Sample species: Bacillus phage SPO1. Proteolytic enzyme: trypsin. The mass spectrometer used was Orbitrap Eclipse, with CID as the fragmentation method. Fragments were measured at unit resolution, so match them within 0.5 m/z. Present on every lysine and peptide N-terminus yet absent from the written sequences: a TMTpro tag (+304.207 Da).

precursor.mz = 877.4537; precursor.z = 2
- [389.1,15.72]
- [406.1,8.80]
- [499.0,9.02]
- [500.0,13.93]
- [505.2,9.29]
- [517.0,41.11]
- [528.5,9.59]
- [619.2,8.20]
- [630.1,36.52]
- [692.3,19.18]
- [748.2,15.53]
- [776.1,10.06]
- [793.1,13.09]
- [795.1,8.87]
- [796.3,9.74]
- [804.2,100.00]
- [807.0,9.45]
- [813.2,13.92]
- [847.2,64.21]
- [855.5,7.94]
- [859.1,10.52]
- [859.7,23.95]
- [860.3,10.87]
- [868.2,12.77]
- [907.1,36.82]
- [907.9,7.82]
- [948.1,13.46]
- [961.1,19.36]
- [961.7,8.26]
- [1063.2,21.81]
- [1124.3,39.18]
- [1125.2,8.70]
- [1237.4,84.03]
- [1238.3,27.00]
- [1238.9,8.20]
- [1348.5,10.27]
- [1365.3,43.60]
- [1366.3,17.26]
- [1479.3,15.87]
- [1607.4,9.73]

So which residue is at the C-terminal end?
Q, that is, glutamine.

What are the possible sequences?
TVGDAVNYIQNQQ
Match probability: 0.99

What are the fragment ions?
389.1 [y3], 406.1 [b1], 499.0 [y4-H2O], 500.0 [y4-NH3], 505.2 [b2], 517.0 [y4], 630.1 [y5], 748.2 [b5], 776.1 [y6-NH3], 793.1 [y6], 847.2 [b6], 868.2 [p-H2O 2+], 907.1 [y7], 907.9 [y7 isotope], 961.1 [b7], 1124.3 [b8], 1125.2 [b8 isotope], 1237.4 [b9], 1238.3 [b9 isotope], 1348.5 [y12 or b10-NH3], 1365.3 [b10], 1366.3 [b10 isotope], 1479.3 [b11], 1607.4 [b12]

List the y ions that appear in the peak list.
y3, y4, y5, y6 and y7.

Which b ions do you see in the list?
b1, b2, b5, b6, b7, b8, b9, b10, b11 and b12.